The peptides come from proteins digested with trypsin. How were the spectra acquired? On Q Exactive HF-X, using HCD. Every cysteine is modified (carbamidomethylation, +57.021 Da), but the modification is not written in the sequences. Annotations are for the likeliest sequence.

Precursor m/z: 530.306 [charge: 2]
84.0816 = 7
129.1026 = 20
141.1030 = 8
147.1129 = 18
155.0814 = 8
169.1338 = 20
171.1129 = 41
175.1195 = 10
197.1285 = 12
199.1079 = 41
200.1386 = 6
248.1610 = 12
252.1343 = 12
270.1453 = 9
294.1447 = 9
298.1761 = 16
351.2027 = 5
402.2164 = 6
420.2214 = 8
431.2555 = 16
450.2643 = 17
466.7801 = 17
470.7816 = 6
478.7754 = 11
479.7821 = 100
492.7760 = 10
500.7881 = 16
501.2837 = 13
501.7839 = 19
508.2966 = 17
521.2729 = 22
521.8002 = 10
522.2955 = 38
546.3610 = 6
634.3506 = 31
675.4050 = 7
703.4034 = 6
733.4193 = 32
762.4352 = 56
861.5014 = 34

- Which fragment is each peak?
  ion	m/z
y1	147.1129
a2	171.1129
b2	199.1079
b3	298.1761
y8++	431.2555
y9-H2O++	470.7816
y9++	479.7821
precursor-NH3++	521.8002
y6	675.4050
y7	762.4352
y8	861.5014

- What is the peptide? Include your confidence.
  TPVSTRASLK (prob. 90%)

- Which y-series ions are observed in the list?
  y1, y6, y7, y8 and y9.

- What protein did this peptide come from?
  Superoxide dismutase [Fe] (MSD, D7G8P0), residues 37 to 46.

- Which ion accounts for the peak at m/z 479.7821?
  The peak at m/z 479.7821 is y9++: the last 9 residues (PVSTRASLK), charge 2+.

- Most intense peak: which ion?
  The ion y9++ accounts for m/z 479.7821: the last 9 residues (PVSTRASLK), charge 2+.